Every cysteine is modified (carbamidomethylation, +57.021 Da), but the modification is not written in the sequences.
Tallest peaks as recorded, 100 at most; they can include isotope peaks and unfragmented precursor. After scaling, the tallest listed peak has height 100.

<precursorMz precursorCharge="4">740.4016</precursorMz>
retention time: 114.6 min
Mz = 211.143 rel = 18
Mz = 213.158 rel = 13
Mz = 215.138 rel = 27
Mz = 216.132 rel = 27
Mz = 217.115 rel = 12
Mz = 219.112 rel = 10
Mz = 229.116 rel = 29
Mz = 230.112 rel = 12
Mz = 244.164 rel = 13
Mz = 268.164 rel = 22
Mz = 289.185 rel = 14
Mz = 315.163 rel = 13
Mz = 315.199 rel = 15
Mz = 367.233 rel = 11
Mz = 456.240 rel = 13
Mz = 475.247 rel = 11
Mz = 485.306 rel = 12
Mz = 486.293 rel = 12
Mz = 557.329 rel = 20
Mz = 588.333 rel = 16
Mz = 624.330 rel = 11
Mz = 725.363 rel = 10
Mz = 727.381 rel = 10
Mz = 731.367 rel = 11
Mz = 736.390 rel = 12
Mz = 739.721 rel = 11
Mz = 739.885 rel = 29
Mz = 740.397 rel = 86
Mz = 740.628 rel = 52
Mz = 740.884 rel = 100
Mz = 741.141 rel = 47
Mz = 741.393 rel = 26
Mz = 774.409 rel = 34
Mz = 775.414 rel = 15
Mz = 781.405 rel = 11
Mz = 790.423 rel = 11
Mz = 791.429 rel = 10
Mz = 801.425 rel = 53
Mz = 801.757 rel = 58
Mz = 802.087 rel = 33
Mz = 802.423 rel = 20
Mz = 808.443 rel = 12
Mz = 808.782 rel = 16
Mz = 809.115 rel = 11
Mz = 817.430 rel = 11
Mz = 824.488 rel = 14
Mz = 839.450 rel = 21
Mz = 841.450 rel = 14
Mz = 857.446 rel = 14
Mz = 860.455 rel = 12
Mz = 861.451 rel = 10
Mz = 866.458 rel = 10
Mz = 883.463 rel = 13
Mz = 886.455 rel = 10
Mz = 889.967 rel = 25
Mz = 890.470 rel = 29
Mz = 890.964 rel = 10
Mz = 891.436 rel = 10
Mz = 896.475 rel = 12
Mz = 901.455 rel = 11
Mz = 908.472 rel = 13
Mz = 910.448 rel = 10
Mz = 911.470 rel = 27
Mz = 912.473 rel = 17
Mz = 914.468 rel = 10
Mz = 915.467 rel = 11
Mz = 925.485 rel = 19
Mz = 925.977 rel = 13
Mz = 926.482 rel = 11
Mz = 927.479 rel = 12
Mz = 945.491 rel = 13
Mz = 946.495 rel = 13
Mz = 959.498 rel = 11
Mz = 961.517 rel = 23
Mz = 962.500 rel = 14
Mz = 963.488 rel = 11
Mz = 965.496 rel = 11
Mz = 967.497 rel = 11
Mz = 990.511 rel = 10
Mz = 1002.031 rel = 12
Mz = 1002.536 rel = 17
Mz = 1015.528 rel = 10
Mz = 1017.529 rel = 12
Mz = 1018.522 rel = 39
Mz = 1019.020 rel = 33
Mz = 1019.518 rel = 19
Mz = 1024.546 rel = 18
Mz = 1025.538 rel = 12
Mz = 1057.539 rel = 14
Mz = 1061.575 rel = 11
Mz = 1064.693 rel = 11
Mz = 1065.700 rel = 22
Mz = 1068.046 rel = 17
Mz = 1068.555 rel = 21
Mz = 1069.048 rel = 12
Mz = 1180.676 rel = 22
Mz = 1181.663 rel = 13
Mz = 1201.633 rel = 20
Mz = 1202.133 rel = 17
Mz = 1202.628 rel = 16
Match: SKVEIPGLVGEAPTKN[+0.9840]EALLHWIADAAK
Reliability: probable
Modifications: deamidation on N16 | Chemical formula: C134H216N34O41 | Monoisotopic mass: 2957.5862 Da | Explained intensity: 46% | Bonds covered: 15 of 27
Matched peaks:
216.13  b2
268.16  int(IPG)
289.19  y3
315.20  b3
367.23  int(PGLV)
456.24  y8 2+
475.25  y5
557.33  b5
588.33  y6
740.40  parent 4+
774.41  y7
775.41  y7 iso1
801.43  y23 3+
801.76  y23 3+ iso1
802.09  y23 3+ iso2
802.42  y23 3+ iso3
824.49  b8
841.45  y15 2+
889.97  y16 2+
890.47  y16 2+ iso1
890.96  y16 2+ iso2
911.47  y8
912.47  y8 iso1
914.47  b26 3+
925.49  y17 2+
959.50  b19-NH3 2+
1018.52  y19 2+
1019.02  y19 2+ iso1
1019.52  y19 2+ iso2
1024.55  y9
1068.05  y20 2+
1068.56  y20 2+ iso1
1069.05  y20 2+ iso2
1180.68  b12
1201.63  y23 2+
1202.13  y23 2+ iso1
1202.63  y23 2+ iso2

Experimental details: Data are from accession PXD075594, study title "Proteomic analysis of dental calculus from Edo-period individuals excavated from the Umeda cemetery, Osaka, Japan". Recorded for this sample: organism: Homo sapiens; material: dental calculus (archaeological). Enzyme used for proteolysis: trypsin. The fragmentation method was HCD, and the measurements were made on Q Exactive Plus.